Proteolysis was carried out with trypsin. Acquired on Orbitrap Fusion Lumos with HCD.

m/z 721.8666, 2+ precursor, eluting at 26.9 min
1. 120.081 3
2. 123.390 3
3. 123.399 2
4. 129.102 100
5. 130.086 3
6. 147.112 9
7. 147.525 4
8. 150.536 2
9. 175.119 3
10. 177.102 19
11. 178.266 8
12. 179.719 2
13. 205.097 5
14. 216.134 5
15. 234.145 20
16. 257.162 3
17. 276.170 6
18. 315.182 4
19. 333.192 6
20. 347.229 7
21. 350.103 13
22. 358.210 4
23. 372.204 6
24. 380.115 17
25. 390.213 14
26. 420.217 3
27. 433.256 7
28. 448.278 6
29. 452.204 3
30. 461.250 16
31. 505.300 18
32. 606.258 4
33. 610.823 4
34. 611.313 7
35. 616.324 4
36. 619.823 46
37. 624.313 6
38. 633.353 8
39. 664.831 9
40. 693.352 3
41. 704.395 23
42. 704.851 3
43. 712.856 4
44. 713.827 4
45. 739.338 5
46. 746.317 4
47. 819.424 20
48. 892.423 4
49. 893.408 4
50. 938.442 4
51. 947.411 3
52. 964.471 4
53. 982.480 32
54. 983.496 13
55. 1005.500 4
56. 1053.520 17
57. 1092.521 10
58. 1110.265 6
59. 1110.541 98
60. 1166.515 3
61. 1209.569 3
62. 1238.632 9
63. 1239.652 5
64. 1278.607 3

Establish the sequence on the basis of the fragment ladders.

With a charge of 2+, the precursor at m/z 721.8666 amounts to 1441.719 Da as a neutral molecule.

For the y series, read from the C-terminus and start from water plus a proton (19.018):
y1 147.112: +128.094 = K
y2 234.145: +87.033 = S
y3 347.229: +113.084 = L/I
y4 448.278: +101.049 = T
y5 505.300: +57.022 = G
y6 633.353: +128.053 = Q
y7 704.395: +71.042 = A
y8 819.424: +115.029 = D
y9 982.480: +163.056 = Y
y10 1053.520: +71.040 = A
y11 1110.541: +57.021 = G
y12 1238.632: +128.091 = K
The gap from the last y ion to the whole peptide (MH+) is 204.09, which corresponds to possibly F + G

The b series is read from the N-terminus and starts from a proton (1.007):
b2 205.097: +204.090 = possibly F + G
b3 333.192: +128.095 = K
b4 390.213: +57.021 = G
b5 461.250: +71.037 = A
b6 624.313: +163.063 = Y
b7 739.338: +115.025 = D
b9 938.442: +199.104 = possibly A + Q

Partial sequence: [gap 204.090]KGAYDAQGTLSK. Leu and Ile weigh the same, so both are written L.

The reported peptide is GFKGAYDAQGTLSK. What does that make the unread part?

204.090 Da is GF, whose residues add up to 204.090.
Its calculated mass is 1441.720 Da, and the precursor gives 1441.719.

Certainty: 99%
Peaks accounted for: 129.10 (y(1)-H2O), 1110.54 (y(11)), 619.82 (y(12)^2), 982.48 (y(9)), 704.40 (y(7)), 234.15 (y(2)), 819.42 (y(8)), 177.10 (a(2)), 505.30 (y(5)), 1053.52 (y(10)), 461.25 (b(5)), 390.21 (b(4)), 1092.52 (y(11)-H2O), 147.11 (y(1)), 1238.63 (y(12)), 633.35 (y(6)), 347.23 (y(3)), 611.31 (y(12)-NH3^2), 433.26 (a(5)), 372.20 (b(4)-H2O), 624.31 (b(6)), 276.17 (int. FK), 333.19 (b(3)), 448.28 (y(4)), 739.34 (b(7)), 205.10 (b(2)), 216.13 (y(2)-H2O), 712.86 (precursor-H2O^2), 964.47 (y(9)-H2O), 315.18 (b(3)-H2O), 610.82 (y(12)-H2O^2), 616.32 (y(6)-NH3), 938.44 (b(9)), 1278.61 (b(13)-H2O), 693.35 (y(13)^2), 257.16 (int. KGA), 120.08 (immonium F), 130.09 (y(1)-NH3)